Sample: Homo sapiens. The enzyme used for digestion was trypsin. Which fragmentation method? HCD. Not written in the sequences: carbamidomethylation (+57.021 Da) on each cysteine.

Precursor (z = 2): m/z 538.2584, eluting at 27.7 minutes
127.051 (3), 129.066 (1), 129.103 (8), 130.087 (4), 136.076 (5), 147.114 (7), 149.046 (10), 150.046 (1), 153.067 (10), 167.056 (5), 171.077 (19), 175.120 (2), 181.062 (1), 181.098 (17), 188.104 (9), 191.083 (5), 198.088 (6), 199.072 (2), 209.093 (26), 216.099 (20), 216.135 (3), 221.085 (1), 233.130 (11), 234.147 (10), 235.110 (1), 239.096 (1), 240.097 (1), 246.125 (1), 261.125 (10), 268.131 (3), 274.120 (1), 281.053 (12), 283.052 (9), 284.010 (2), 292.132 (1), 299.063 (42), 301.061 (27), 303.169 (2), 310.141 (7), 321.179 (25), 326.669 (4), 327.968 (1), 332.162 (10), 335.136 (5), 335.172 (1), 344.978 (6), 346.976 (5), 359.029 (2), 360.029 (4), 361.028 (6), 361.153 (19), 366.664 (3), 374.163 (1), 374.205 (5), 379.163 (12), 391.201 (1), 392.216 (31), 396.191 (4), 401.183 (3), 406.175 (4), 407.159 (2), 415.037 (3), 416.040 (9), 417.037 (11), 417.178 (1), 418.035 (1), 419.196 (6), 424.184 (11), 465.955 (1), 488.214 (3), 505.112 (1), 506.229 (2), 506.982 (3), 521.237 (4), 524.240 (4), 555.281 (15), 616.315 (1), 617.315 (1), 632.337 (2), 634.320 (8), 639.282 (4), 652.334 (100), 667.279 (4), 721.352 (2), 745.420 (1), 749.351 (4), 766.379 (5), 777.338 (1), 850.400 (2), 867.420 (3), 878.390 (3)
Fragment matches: y1 (147.114), y2 (234.147), y3 (321.179), y4 (392.216), y5 (555.281), y6 (652.334), y6++ (326.669), y7 (766.379), y8 (867.420), b2 (209.093), b3 (310.141), b4 (424.184), b5 (521.237), y1-H2O (129.103), y1-NH3 (130.087), y2-H2O (216.135), y3-H2O (303.169), y4-H2O (374.205), y6-H2O (634.320), y7-NH3 (749.351), y8-NH3 (850.400), b2-H2O (191.083), b3-H2O (292.132), b4-H2O (406.175), b4-NH3 (407.159), b6-NH3 (667.279), a2 (181.098), a4 (396.191), int(TN-CO) (188.104), int(TN-H2O) (198.088), int(TN) (216.099), int(PY-CO) (233.130), int(YA) (235.110), int(PY) (261.125), int(PYA) (332.162), int(PYAS) (419.196), int(PYASS) (506.229), immonium Y (136.076)
Best match: (pyro)-QPTNPYASSK
Conf.: 99%
PTMs: cyclisation to pyroglutamate on the N-terminus; Formula: C47H70N12O17; Calculated mass: 1074.4982 Da; Error: +3.8 ppm; Matched intensity: 59%; Residues whose order the peaks leave open: Q1-P2